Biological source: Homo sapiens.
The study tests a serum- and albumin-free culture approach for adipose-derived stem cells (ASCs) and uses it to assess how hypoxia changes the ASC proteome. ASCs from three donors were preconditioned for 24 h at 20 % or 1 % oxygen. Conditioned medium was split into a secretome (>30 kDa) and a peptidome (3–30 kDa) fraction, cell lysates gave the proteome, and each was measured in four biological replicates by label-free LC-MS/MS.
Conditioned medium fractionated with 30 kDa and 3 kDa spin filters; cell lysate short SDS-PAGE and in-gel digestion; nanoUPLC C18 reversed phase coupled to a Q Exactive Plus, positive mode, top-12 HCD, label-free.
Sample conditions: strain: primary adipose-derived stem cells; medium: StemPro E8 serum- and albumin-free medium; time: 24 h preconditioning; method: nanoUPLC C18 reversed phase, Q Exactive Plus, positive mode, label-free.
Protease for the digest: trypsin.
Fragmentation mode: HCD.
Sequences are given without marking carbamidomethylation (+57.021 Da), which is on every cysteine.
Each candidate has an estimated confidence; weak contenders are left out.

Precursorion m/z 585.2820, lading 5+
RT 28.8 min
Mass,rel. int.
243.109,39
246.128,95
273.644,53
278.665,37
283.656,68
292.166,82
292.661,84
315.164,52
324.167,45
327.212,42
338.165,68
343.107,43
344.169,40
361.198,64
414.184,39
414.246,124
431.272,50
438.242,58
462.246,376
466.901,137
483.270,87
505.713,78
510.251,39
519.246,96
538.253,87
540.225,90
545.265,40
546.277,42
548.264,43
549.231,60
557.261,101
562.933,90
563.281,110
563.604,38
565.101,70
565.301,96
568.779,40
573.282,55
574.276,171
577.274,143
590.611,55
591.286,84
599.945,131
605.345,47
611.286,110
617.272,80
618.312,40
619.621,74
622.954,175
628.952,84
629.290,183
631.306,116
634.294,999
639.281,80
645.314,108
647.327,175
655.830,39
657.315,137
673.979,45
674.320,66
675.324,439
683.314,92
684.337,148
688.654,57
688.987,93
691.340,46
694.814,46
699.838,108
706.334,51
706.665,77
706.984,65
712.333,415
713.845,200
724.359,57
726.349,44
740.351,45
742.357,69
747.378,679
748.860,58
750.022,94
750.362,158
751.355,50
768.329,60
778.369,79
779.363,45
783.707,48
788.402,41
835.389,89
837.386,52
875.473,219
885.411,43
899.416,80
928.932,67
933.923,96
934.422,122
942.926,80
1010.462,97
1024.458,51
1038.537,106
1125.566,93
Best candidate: GRISCTIANRCHEGGQSYKIGDTWR
How sure: 0.99
Lower-ranked matches: none in contention
PTMs: only the fixed ones; Formula: C121H192N42O39S2; Calculated monoisotopic mass: 2921.3773 Da; Bonds covered: 20 of 24; Protein's organism: Homo sapiens; Residues whose order the peaks leave open: G1-I3, N9-R10, W24-R25
Identified fragments:
y2 +WR 361.198
y3 +T 462.246
y4 +D 577.274
y5 +G 634.294
y6 +I 747.378
y7 +K 875.473
y7^2+ 438.242
y8 +Y 1038.537
y9 +S 1125.566
y11^2+ +GQ 655.830
y12^2+ +G 684.337
y13^2+ +E 748.860
y14^3+ +H 545.265
y17^3+ +NRC 688.654
y18^3+ +A 712.333
y19^3+ +I 750.022
y20^3+ +T 783.707
b3 +GRI 327.212
b4 +S 414.246
b5 +C 574.276
b6 +T 675.324
b6^2+ 338.165
b7 +I 788.402
b10^2+ +ANR 565.301
b11^2+ +C 645.314
b12^2+ +H 713.845
b13^2+ +E 778.369
b13^3+ 519.246
b14^3+ +G 538.253
b15^2+ +G 835.389
b15^3+ 557.261
b16^2+ +Q 899.416
b16^3+ 599.945
b17^2+ +S 942.926
b17^3+ 628.952
b18^2+ +Y 1024.458
b18^3+ 683.314
y2-17 344.169
y5-17 617.272
y10-18^2+ 618.312
y13-17^2+ 740.351
b6-18 657.315
b17-18^2+ 933.923
b17-17^2+ 934.422
a6 647.327
internal-GGQ 243.109
internal-YK 292.166
b17^3+ isotope 629.290
y17^3+ isotope 688.987
y19^3+ isotope 750.362